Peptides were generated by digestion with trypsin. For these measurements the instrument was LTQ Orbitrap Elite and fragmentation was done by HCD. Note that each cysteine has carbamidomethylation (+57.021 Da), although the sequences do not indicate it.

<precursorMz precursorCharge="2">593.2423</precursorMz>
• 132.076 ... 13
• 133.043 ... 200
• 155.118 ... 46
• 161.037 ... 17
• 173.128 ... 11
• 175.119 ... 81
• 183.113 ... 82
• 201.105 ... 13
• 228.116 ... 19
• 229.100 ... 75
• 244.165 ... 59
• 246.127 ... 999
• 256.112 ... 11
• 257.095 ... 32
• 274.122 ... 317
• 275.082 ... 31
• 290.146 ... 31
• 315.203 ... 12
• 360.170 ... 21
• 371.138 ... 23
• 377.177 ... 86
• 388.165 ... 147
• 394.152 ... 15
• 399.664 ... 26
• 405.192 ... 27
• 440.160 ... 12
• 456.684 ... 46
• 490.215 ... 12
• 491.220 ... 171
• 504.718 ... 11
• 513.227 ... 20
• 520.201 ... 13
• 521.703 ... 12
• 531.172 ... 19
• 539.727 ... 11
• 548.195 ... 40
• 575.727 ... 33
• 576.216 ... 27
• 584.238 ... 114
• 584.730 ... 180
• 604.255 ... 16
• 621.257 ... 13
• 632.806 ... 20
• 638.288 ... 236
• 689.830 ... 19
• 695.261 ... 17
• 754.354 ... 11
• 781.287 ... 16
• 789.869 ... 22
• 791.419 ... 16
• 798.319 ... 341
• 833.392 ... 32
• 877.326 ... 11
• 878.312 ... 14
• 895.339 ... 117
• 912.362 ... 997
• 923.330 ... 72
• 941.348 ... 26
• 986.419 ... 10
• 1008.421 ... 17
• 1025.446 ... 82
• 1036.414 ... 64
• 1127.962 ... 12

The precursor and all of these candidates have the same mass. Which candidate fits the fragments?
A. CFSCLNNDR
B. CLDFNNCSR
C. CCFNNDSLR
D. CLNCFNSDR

D fits best.

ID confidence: almost certain
Marked peaks: 133.043 [a1], 175.119 [y1], 246.127 [a2], 256.112 [b2-H2O], 274.122 [b2], 275.082 [internal NC], 290.146 [y2], 360.170 [a3], 371.138 [b3-NH3], 377.177 [y3], 388.165 [b3], 399.664 [y6²⁺], 456.684 [y7²⁺], 491.220 [y4], 504.718 [y8-NH3²⁺], 513.227 [y8²⁺], 520.201 [a4], 531.172 [b4-NH3], 548.195 [b4], 584.238 [p-H2O²⁺], 584.730 [p-NH3²⁺], 621.257 [y5-NH3], 638.288 [y5], 695.261 [b5], 781.287 [y6-NH3], 798.319 [y6], 895.339 [y7-NH3], 912.362 [y7], 1008.421 [y8-NH3], 1025.446 [y8]